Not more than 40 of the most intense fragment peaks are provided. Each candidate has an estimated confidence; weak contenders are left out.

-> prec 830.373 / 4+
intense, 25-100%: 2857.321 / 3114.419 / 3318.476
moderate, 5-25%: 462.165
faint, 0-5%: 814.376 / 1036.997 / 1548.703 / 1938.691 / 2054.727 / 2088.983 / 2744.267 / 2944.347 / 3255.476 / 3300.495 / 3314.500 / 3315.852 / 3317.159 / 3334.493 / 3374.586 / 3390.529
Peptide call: not identified
Measured neutral mass: 3317.463 Da

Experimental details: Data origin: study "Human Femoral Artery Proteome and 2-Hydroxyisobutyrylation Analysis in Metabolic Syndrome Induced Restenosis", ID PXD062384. The material is from Homo sapiens. The peptides result from digestion with trypsin. The instrument used was timsTOF Pro. These are deconvoluted peaks, so an ion of higher charge, the precursor included, can appear at its 1+ m/z.